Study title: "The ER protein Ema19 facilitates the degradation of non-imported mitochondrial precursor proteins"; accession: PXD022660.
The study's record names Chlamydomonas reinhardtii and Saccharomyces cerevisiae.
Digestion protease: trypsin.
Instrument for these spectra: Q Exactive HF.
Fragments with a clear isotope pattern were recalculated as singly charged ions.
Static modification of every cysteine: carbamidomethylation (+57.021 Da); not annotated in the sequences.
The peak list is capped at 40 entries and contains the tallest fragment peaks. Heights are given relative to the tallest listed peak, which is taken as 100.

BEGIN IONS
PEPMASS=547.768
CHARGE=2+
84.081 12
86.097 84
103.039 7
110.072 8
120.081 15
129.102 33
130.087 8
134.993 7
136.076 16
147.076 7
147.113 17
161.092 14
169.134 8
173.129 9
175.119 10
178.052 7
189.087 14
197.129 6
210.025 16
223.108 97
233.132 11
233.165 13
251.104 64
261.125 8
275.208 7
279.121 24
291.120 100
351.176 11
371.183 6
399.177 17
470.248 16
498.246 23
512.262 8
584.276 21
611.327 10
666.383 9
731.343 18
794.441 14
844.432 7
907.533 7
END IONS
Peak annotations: 86.097 -> Imm-L/I, 110.072 -> Imm-H, 120.081 -> Imm-F, 136.076 -> Imm-Y, 147.076 -> y1, 223.108 -> a2, 251.104 -> b2, 351.176 -> internal GGHV, 399.177 -> internal FGGH, 584.276 -> y6, 731.343 -> y7, 844.432 -> y8
Likeliest peptide: SYIFGGHVSQ
Estimated probability: 65%